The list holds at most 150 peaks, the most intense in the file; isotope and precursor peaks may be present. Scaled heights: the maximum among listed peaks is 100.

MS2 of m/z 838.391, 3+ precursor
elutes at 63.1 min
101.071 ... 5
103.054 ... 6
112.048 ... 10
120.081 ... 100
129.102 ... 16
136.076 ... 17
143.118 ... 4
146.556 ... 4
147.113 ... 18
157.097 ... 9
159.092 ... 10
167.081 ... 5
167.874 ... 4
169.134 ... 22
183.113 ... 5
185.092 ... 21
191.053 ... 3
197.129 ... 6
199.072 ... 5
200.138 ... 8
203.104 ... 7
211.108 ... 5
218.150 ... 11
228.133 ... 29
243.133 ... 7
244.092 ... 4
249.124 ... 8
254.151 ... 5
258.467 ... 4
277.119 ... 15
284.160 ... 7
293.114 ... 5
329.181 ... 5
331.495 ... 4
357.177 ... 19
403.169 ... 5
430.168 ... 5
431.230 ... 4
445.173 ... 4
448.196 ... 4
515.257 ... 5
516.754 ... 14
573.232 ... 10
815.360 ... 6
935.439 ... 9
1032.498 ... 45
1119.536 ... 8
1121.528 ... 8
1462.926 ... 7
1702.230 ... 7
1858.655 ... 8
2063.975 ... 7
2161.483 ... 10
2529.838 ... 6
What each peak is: 101.07: immonium Q | 120.08: immonium F | 129.10: y1-H2O | 136.08: immonium Y | 147.11: y1 | 157.10: internal SP-CO | 159.09: immonium W | 167.08: internal SP-H2O | 169.13: internal PV-CO | 185.09: internal SP | 197.13: internal PV | 200.14: a2 | 211.11: b2-NH3 | 218.15: y2 | 228.13: b2 | 243.13: internal IE | 244.09: internal NE | 249.12: internal FE-CO | 277.12: internal FE | 284.16: internal SPV | 293.11: internal YE | 329.18: a3 | 357.18: b3 | 430.17: internal NEW | 431.23: internal SPVF | 445.17: internal PSME | 516.75: y9²⁺ | 573.23: internal PSMEQ | 935.44: y8 | 1032.50: y9 | 1119.54: y10
Putative IDs:
#1 LNEWYESPVFESPSMEQIEAK (prob. 0.90)
Modified residues: none
Molecular formula: C113H165N25O38S
Theoretical neutral mass: 2512.1468 Da
Bond coverage: 7 of 20
Protein: DNA-directed RNA polymerase subunit beta (rpoB, S6A7Z5)
Residues: 999-1019

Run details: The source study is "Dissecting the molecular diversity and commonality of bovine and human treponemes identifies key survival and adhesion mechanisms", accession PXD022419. Conditions of this sample: organism: Treponema pedis; material: cell pellet. Peptides were generated by digestion with trypsin. The data come from Q Exactive.